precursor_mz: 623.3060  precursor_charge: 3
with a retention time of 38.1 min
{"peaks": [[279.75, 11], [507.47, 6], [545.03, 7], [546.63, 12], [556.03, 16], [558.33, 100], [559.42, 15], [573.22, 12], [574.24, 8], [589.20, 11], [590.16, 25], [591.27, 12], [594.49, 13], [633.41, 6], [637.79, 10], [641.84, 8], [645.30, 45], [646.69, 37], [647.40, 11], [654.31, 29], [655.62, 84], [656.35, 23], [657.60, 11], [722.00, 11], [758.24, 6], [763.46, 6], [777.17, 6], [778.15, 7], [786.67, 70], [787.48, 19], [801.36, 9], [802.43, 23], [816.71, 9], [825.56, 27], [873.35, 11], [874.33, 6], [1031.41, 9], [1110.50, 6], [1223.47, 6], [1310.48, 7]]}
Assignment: (+57.02)-AFTGREFDELSPSAQR
Assignment confidence: 15%
Next best: AFTGREFDE(+57.02)LSPSAQR 5%; AFTGRE(+57.02)FDELSPSAQR 5%; AFTGREFD(+57.02)ELSPSAQR 5%
The doubt is over which residue is modified.
Measured neutral mass: 1866.896 Da
Fragment ions (best match):
y5++ 279.75
b9-H2O++ 546.63
b9++ 556.03
y5+ 558.33
y5+ 13C 559.42
b5-NH3+ 573.22
b5+ 590.16
b5+ 13C 591.27
y6+ 645.30
b11-H2O++ 646.69
b11++ 655.62
y7+ 758.24
b9+ 1110.50
b10+ 1223.47
b11+ 1310.48

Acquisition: Species: Mus musculus. The protease here was trypsin. Fragmentation was carried out by CID, with LTQ Orbitrap Discovery as the instrument. The fragment scans are low resolution (about ±0.5 m/z).